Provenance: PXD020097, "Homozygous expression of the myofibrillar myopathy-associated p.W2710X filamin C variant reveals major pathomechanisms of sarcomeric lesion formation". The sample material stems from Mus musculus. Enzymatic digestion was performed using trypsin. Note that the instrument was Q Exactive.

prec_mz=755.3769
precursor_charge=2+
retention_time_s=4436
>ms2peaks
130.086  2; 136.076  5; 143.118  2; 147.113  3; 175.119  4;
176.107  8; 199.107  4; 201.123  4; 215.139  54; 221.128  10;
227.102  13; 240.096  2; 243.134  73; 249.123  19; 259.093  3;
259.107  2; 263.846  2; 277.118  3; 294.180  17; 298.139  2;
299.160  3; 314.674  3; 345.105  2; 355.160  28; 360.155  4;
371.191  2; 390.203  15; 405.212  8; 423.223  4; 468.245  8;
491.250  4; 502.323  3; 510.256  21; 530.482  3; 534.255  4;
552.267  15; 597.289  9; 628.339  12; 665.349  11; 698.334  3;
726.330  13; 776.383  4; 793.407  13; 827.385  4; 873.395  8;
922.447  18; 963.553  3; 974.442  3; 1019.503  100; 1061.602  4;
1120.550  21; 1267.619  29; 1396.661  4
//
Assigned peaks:
130.086  y1-17
147.113  y1
199.107  int. TP
215.139  a2
221.128  int. FT-28
227.102  int. PE
243.134  b2
249.123  int. FT
259.093  int. EE
259.107  int. EF-18
277.118  int. EF
294.180  y2
355.160  int. PEQ
371.191  int. EQI
390.203  b3
405.212  y3-18
423.223  y3
468.245  int. PEQI
491.250  b4
510.256  y8^2
534.255  y4-18
552.267  y4
597.289  int. PEQIE
665.349  y5
726.330  int. PEQIEE
776.383  y6-17
793.407  y6
827.385  b7-18
922.447  y7
1019.503  y8
1120.550  y9
1267.619  y10
1396.661  y11
Potential peptides:
1) IEFTPEQIEEFK (confidence 99%)
Formula: C70H104N14O23; Calculated monoisotopic mass: 1508.7399 Da; Precursor error: -0.4 ppm; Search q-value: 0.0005; Protein match: Myosin light chain 3 (Myl3, P09542); Order not shown by the fragments: none